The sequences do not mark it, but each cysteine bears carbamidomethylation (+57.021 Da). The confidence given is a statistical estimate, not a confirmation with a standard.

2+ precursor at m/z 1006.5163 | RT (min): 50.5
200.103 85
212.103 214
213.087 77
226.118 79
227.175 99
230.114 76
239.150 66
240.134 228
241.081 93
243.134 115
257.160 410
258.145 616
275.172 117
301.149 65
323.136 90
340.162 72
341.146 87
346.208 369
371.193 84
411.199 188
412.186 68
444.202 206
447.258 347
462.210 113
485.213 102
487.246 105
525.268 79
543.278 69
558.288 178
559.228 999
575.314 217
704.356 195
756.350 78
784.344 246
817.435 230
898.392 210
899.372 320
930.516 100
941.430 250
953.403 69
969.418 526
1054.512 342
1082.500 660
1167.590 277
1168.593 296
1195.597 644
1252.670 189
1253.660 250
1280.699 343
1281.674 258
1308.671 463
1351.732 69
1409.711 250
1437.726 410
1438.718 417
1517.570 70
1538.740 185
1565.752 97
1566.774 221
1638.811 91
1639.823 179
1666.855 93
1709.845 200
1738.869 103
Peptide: [+42.0106]-MNRDPQNALLLEQTAQK (0.99)
PTMs: acetylation on the N-terminus; Chemical formula: C84H142N26O29S; Mass error: +1.2 ppm; Intensity explained: 75%; Bond coverage: 12 of 16; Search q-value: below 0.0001; Protein: EF-hand domain-containing protein (LMXM_33_2950, E9B584); Location: 1-17; Species: Leishmania mexicana; Precursor neutral mass: 2011.018 Da; Order not shown by the fragments: M1-R3, P5-Q6, Q16-K17
Peak assignments:
| m/z | ion |
|---|---|
| 200.103 | int(AQ) |
| 212.103 | int(QT-H2O) |
| 213.087 | int(DP) |
| 226.118 | int(PQ) |
| 227.175 | int(LL) |
| 230.114 | int(QT) |
| 243.134 | int(LE) |
| 257.160 | y2-H2O |
| 258.145 | y2-NH3 |
| 275.172 | y2 |
| 301.149 | int(QTA) |
| 340.162 | int(PQN) |
| 341.146 | int(DPQ) |
| 346.208 | y3 |
| 371.193 | int(LEQ) |
| 411.199 | int(PQNA) |
| 444.202 | b3 |
| 447.258 | y4 |
| 485.213 | b8++ |
| 558.288 | y5-NH3 |
| 559.228 | b4 |
| 575.314 | y5 |
| 704.356 | y6 |
| 756.350 | a6 |
| 784.344 | b6 |
| 817.435 | y7 |
| 898.392 | b7 |
| 930.516 | y8 |
| 941.430 | a8 |
| 969.418 | b8 |
| 1054.512 | a9 |
| 1082.500 | b9 |
| 1167.590 | a10 |
| 1168.593 | a10 isotope |
| 1195.597 | b10 |
| 1308.671 | b11 |
| 1409.711 | a12 |
| 1437.726 | b12 |
| 1438.718 | b12 isotope |
| 1565.752 | b13 |

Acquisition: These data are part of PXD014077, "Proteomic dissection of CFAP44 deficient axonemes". The sample comes from Leishmania mexicana MHOM/GT/2001/U1103. Recorded for this sample: strain: MHOM/GT/2001/U1103 Cas9 T7; material: flagellar skeletons (axonemes) of promastigotes; genotype: parental (Cas9 T7); extract: detergent- and salt-insoluble flagellar skeleton fraction. The digest was prepared with trypsin. Recorded with HCD fragmentation (instrument: Q Exactive).